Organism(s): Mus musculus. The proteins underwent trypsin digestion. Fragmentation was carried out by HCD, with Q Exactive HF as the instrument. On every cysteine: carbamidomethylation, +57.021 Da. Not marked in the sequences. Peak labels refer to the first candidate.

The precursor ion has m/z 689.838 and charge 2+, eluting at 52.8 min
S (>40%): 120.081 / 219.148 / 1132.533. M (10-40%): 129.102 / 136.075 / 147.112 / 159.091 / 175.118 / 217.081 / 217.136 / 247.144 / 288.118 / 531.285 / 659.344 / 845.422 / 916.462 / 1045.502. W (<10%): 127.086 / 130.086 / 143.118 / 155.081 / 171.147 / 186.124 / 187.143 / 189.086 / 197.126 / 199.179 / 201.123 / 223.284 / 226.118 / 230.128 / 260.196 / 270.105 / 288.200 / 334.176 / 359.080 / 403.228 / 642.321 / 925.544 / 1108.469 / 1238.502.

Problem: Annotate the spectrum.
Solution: 175.118 y1 +R, 403.228 y3 +VE, 531.285 y4 +Q, 659.344 y5 +Q, 845.422 y6 +W, 916.462 y7 +A, 1045.502 y8 +E, 1132.533 y9 +S, 247.144 b2 +FV, 334.176 b3 +S, 642.321 y5-NH3, 219.148 a2, 189.086 internal SE-CO, 217.081 internal SE, 270.105 internal SEA-H2O, 288.118 internal SEA, 120.081 immonium F, 159.091 immonium W

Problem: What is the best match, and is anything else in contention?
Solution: FVSEAWQQVER
Assignment confidence: confident, 99%

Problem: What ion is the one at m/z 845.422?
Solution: m/z 845.422 = y6; the last 6 residues (WQQVER), charge 1+.

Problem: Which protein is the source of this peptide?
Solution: MAPK regulated corepressor interacting protein 2 (Mcrip2, Q9CQB2), residues 100 to 110.

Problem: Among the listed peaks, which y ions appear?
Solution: y1, y3, y4, y5, y6, y7, y8 and y9.